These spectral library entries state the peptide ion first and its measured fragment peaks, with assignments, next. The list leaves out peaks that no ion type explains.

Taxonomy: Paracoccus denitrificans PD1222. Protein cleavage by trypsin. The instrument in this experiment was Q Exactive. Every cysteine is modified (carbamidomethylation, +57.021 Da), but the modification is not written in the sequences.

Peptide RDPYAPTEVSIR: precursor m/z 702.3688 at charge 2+
112.087	5	imm(R-NH3)
157.109	13	y(1)-H2O
175.119	31	y(1)
199.108	5	PT internal
213.087	5	DP internal
255.109	13	b(2)-NH3
272.135	100	b(2)
358.209	4	y(3)-NH3
474.303	16	y(4)
603.289	8	b(5)
693.359	7	prec-H2O 2+
693.855	31	prec-NH3 2+
801.451	8	y(7)
930.430	13	b(8)
1029.509	10	b(9)
1116.532	4	b(10)
1132.600	59	y(10)
1201.621	5	a(11)
1229.625	6	b(11)
1247.628	7	y(11)
Estimated confidence: 0.99

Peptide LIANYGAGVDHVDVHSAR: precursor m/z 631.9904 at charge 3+
136.076	12	imm(Y)
157.134	4	IA-CO internal
175.119	11	y(1)
185.128	4	IA internal
186.088	18	AN internal
199.181	100	a(2)
227.176	37	b(2)
250.119	5	NY-CO internal
278.114	4	NY internal
298.212	6	b(3)
299.172	4	IAN internal
333.189	12	y(3)
349.150	7	ANY internal
460.740	10	y(8) 2+
470.247	13	y(4)
518.252	4	y(9) 2+
518.754	4	y(9) 2+ isotope
569.317	20	y(5)
596.296	14	y(11) 2+
623.301	5	y(12)-NH3 2+
660.327	36	y(13) 2+
684.343	22	y(6)
741.858	22	y(14) 2+
783.408	15	y(7)
798.878	10	y(15) 2+
825.392	4	y(16)-H2O 2+
825.889	9	y(16)-NH3 2+
834.398	40	y(16) 2+
920.472	17	y(8)
1035.498	21	y(9)
1134.561	4	y(10)
1191.583	12	y(11)
1319.639	7	y(13)
Estimated confidence: 0.99

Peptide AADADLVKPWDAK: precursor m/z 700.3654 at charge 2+
115.087	31	a(2)
129.103	100	y(1)-H2O
130.086	27	y(1)-NH3
143.082	42	b(2)
147.113	65	y(1)
200.139	23	y(2)-H2O
218.151	73	y(2)
258.108	61	b(3)
302.097	19	DAD internal
444.171	30	b(5)
616.310	82	y(5)
744.399	48	y(6)
843.474	39	y(7)
Estimated confidence: 0.99